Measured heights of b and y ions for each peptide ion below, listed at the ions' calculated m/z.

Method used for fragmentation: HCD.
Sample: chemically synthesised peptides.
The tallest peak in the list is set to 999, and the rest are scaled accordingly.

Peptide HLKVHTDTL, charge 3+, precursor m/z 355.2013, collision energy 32
132.1019 695 y1
251.1503 999 b2
308.1899 435 b5²⁺
358.7137 227 b6²⁺
379.2452 55 b3
407.2269 319 y7²⁺
416.2272 532 b7²⁺
466.7511 117 b8²⁺
478.3136 197 b4
615.3726 63 b5

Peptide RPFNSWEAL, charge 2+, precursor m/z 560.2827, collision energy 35
132.1019 493 y1
203.1390 386 y2
254.1611 56 b2
301.6559 15 b5²⁺
394.6956 64 b6²⁺
401.2296 38 b3
459.2169 68 b7²⁺
494.7354 35 b8²⁺
515.2725 139 b4
602.3045 439 b5
788.3839 603 b6
917.4265 999 b7
988.4636 253 b8

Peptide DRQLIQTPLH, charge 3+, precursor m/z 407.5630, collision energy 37
156.0768 999 y1
183.6104 40 y3²⁺
200.6006 11 b3²⁺
269.1608 137 y2
272.1353 240 b2
366.2136 277 y3
400.1939 655 b3
467.2613 69 y4
513.2780 605 b4
595.3198 10 y5
626.3621 123 b5
754.4206 20 b6

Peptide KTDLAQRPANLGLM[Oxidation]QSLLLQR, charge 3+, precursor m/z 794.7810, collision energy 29
175.1190 537 y1
230.1499 233 b2
303.1775 208 y2
345.1768 242 b3
407.2325 53 b7²⁺
416.2616 264 y3
458.2609 104 b4
502.7815 105 y8²⁺
548.2989 243 b10²⁺
604.8409 183 b11²⁺
633.3517 316 b12²⁺
642.4297 227 y5
657.3566 96 b6
689.8937 312 b13²⁺
729.4617 557 y6
763.4114 352 b14²⁺
813.4577 151 b7
827.4407 188 b15²⁺
857.5203 664 y7
863.4933 141 y15²⁺
927.4987 336 b17²⁺
927.5225 336 y16²⁺
963.0411 483 y17²⁺
1004.5557 246 y8
1019.5831 350 y18²⁺
1077.0966 681 y19²⁺
1127.6205 999 y20²⁺
1174.6613 153 y10
1265.6960 95 b12

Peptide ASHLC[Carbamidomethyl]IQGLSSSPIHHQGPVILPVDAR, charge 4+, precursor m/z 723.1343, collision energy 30
175.1190 35 y1
246.1561 544 y2
279.1557 218 y5²⁺
296.1353 118 b3
335.6978 38 y6²⁺
361.1830 41 y3
405.7000 34 b7²⁺
409.2194 99 b4
434.2107 138 b8²⁺
460.2514 49 y4
490.7527 43 b9²⁺
534.2687 57 b10²⁺
557.3042 999 y5
569.2501 168 b5
637.3463 19 y18³⁺
637.6478 84 b18³⁺
651.3699 49 y12²⁺
669.9988 29 b19³⁺
670.3882 266 y6
682.3341 173 b6
703.0215 204 b20³⁺
719.8993 137 y13²⁺
740.7162 100 b21³⁺
783.4723 166 y7
810.3927 149 b7
824.9677 342 y15²⁺
863.4281 39 b16²⁺
867.4141 408 b8
911.9998 211 y17²⁺
927.4574 18 b17²⁺
955.5157 458 y18²⁺
979.5935 63 y9
980.4982 93 b9
1012.0578 39 y19²⁺
1036.6150 141 y10
1040.5685 192 y20²⁺
1054.0287 77 b20²⁺
1067.5303 35 b10
1110.5708 81 b21²⁺
1164.6736 59 y11
1241.5942 19 b12
1301.7324 67 y12

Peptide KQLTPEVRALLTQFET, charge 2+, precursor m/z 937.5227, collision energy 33
120.0655 72 y1
257.1608 376 b2
370.2449 430 b3
396.1765 92 y3
471.2926 554 b4
524.2351 46 y4
568.8430 71 b10²⁺
625.2828 25 y5
625.3850 101 b11²⁺
675.9088 131 b12²⁺
697.3879 44 b6
739.9381 381 b13²⁺
796.4564 57 b7
813.4723 239 b14²⁺
877.9936 277 b15²⁺
952.5574 52 b8
1023.5945 37 b9
1078.5891 110 y9
1136.6786 132 b10
1177.6576 309 y10
1249.7627 188 b11
1350.8103 141 b12
1403.7529 999 y12
1478.8689 63 b13
1504.8005 146 y13
1617.8846 65 y14

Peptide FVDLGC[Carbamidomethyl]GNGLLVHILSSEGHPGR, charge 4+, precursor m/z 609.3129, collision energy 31
175.1190 133 y1
247.1441 553 b2
262.1404 67 y5²⁺
329.1932 383 y3
362.1711 897 b3
397.2073 67 y11³⁺
413.6937 43 y8²⁺
430.2301 49 y12³⁺
466.2521 84 y4
470.2358 73 y9²⁺
475.2551 59 b4
523.2736 144 y5
524.6266 71 y15³⁺
532.2766 81 b5
581.6481 183 y17³⁺
595.3073 456 y11²⁺
634.9916 339 y18³⁺
644.8415 212 y12²⁺
652.3162 57 y6
653.9988 479 y19³⁺
691.6935 175 y20³⁺
701.3835 381 y13²⁺
730.0358 168 y21³⁺
739.3482 75 y7
757.9255 96 y14²⁺
786.4363 393 y15²⁺
826.3802 239 y8
843.4577 196 y16²⁺
871.9684 999 y17²⁺
939.4643 249 y9
951.9838 172 y18²⁺
980.4945 573 y19²⁺

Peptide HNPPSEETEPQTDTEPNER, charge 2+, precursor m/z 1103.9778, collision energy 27
175.1190 22 y1
252.1091 344 b2
515.2573 44 y4
745.3475 45 y6
978.4269 999 y17²⁺
1021.4221 44 b9
1035.4484 95 y18²⁺
1186.5334 125 y10
1416.6238 35 y12
1462.6080 34 b13
1692.6984 33 b15
1858.7937 30 y16
1955.8464 185 y17

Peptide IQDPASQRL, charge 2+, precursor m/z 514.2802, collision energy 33
132.1019 4 y1
242.1499 132 b2
288.2030 10 y2
336.1954 100 y6²⁺
357.1768 86 b3
393.7089 6 y7²⁺
416.2616 18 y3
448.7329 59 b8²⁺
457.7382 4 y8²⁺
503.2936 65 y4
574.3307 54 y5
671.3835 999 y6
786.4105 340 y7
896.4584 5 b8
914.4690 51 y8